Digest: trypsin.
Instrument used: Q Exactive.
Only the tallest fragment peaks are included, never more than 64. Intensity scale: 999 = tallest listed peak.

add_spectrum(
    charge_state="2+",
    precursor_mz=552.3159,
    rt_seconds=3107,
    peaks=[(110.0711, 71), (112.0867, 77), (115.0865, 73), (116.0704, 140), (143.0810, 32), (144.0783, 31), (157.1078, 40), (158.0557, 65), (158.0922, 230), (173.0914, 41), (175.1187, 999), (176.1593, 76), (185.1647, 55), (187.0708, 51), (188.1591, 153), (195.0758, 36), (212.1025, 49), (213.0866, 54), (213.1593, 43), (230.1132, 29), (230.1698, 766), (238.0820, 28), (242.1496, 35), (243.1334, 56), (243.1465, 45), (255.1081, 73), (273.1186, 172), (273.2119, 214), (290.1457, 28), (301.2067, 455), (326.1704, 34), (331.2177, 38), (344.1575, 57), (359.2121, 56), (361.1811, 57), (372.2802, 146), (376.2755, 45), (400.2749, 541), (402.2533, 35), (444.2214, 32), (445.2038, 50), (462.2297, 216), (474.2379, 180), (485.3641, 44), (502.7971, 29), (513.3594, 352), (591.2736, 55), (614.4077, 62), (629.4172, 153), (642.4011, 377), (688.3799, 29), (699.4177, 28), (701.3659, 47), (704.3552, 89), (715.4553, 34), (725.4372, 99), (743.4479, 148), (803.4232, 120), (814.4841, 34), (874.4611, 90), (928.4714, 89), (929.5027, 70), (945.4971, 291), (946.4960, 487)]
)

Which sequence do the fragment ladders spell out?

Neutral mass 1102.617 Da (precursor m/z 552.3159, 2+).

From a start of water plus a proton (19.018), the y ions read from the C-terminal end:
y1 175.1187: +156.1009 = R
y2 290.1457: +115.0270 = D
y3 361.1811: +71.0354 = A
y4 462.2297: +101.0486 = T
y5 591.2736: +129.0439 = E
y6 704.3552: +113.0816 = L/I
y7 803.4232: +99.0680 = V
Remaining mass between the last y ion and MH+: 300.20 = A with the terminal +229.16

Reading the b ions from the N-terminus, with a proton (1.007) as the start:
b1 301.2067: +300.1994 = A with the terminal +229.16
b2 400.2749: +99.0682 = V
b3 513.3594: +113.0845 = L/I
b4 642.4011: +129.0417 = E
b5 743.4479: +101.0468 = T
b6 814.4841: +71.0362 = A
From the last b ion to the whole peptide (MH+ - H2O): 271.13 = tentatively D + R, order unknown

Matched to [+229.1629]-AVIETADR, 1102.619 Da calc. The masses do not tell L from I, so that choice is not read from the ladders.

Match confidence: 0.99
Explained peaks:
ion	m/z
y1	175.1187
whole tag	230.1698
b2	400.2749
b1	301.2067
b4	642.4011
b3	513.3594
y1-NH3	158.0922
y4	462.2297
a1	273.2119
y2-NH3	273.1186
b5	743.4479
a2	372.2802
y7	803.4232
b5-H2O	725.4372
y6	704.3552
imm. R-NH3	112.0867
a4	614.4077
y3	361.1811
y3-NH3	344.1575
internal-IE	243.1334
y5	591.2736
internal-VI-CO	185.1647
internal-AD	187.0708
y4-NH3	445.2038
a3	485.3641
internal-VI	213.1593
internal-TA	173.0914
y1-H2O	157.1078
b6	814.4841
a5	715.4553
y4-H2O	444.2214
y2	290.1457